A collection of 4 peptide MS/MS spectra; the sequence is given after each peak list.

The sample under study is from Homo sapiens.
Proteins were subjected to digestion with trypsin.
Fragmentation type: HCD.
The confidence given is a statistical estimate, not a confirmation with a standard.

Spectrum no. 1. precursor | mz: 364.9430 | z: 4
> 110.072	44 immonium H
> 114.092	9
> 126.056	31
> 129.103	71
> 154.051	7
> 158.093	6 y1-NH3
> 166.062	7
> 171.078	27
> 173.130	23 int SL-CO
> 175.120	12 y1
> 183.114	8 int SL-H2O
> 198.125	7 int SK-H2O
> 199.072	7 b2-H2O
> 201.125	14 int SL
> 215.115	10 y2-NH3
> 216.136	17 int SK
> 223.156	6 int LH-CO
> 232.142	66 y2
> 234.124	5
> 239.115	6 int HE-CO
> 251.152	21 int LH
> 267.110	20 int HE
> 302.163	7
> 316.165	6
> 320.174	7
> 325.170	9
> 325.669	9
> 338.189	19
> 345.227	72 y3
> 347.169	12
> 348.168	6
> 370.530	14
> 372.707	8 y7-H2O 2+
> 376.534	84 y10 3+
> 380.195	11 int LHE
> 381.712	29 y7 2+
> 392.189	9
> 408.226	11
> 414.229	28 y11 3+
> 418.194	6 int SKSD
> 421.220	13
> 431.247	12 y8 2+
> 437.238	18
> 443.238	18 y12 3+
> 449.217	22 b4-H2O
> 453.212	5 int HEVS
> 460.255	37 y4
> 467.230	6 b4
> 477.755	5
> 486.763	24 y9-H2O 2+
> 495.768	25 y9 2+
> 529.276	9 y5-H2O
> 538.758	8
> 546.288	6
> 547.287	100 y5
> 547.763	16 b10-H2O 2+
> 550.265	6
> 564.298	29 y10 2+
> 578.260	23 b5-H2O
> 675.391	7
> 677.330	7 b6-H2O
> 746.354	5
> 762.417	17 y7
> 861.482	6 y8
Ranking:
1. ESLHEVSKSDLGR - almost certain, 99%
Precursor mass error: +7.6 ppm

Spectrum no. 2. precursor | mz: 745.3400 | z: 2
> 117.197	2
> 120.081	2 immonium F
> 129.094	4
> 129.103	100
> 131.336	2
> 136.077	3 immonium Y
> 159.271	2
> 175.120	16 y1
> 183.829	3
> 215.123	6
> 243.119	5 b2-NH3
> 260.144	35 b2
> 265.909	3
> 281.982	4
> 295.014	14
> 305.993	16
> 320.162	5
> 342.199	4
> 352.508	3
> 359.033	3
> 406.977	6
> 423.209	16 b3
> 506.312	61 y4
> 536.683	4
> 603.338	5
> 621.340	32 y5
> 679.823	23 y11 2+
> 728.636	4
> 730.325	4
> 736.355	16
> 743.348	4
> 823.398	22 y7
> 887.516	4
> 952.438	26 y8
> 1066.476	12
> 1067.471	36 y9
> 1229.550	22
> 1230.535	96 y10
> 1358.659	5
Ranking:
1. MKYDESDN[Deamidated]AFIR - almost certain, 99%
Precursor mass error: +6.7 ppm

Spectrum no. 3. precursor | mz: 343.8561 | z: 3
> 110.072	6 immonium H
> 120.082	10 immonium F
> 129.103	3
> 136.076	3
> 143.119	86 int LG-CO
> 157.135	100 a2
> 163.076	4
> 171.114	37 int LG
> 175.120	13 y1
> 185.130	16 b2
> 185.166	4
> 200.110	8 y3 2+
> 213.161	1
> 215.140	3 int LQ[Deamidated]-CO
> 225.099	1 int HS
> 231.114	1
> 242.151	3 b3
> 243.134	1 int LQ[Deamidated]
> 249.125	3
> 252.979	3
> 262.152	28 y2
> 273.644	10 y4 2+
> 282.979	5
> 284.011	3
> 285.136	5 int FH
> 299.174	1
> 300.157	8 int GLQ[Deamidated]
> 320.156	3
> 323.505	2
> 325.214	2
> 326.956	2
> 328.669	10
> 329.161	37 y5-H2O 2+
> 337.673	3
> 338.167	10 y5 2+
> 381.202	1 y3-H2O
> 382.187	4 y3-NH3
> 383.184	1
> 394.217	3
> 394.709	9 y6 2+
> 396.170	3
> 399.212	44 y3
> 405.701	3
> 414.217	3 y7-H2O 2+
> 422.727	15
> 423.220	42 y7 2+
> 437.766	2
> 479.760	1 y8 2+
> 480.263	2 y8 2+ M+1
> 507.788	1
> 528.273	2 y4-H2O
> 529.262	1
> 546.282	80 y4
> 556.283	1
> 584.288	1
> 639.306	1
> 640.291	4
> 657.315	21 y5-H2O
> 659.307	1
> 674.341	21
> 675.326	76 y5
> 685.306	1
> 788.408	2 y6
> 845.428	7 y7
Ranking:
1. ALGLQ[Deamidated]FHSR - almost certain, 99%
Precursor mass error: +6.0 ppm

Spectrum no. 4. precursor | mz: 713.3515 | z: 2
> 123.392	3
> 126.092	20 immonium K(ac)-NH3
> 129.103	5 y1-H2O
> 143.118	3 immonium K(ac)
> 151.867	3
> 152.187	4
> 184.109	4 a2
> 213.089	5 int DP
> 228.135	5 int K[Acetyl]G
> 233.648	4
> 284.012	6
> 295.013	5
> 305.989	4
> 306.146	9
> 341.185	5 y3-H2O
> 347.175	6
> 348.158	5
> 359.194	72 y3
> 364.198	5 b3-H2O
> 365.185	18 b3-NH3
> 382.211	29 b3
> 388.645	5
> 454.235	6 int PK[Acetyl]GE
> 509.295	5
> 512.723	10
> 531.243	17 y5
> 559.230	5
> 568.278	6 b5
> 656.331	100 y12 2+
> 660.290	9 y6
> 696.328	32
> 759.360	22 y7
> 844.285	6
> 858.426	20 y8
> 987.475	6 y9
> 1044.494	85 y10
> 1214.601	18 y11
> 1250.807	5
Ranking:
1. NPK[Acetyl]GEVVEGDPDK - highly likely, 95%
Precursor mass error: +7.1 ppm